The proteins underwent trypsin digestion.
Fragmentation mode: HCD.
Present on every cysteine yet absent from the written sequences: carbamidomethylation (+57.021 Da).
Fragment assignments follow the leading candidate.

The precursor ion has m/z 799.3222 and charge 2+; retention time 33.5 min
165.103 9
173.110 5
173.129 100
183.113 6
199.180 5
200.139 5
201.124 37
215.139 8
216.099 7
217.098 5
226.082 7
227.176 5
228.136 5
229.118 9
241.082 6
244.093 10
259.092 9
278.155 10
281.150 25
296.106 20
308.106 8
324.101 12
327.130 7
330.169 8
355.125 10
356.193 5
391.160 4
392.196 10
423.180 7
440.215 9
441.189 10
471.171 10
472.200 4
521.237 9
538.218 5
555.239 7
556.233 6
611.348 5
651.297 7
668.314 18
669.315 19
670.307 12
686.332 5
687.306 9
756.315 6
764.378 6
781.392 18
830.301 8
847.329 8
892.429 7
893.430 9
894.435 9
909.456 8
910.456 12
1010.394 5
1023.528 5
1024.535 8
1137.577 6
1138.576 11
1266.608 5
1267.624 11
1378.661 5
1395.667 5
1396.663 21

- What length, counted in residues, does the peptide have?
  It contains 12 residues.

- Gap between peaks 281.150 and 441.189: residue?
  Gap 160.039: cysteine (C) with carbamidomethylation, residue mass 160.031.

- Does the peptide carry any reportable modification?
  No modifications to list.

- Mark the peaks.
  281.15 [y2 +YV]; 441.19 [y3 +C]; 229.12 [b2 +LD]; 330.17 [b3 +T]; 687.31 [b6 +NNE]; 847.33 [b7 +C]; 1010.39 [b8 +Y]; 830.30 [b7-NH3]; 201.12 [a2]

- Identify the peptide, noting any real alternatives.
  LDTNNECYFCYV
How sure: almost certain, 99%
Other possibilities: nothing close

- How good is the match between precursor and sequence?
  The theoretical value, m/z 799.3185, yields a relative error of +4.6 ppm.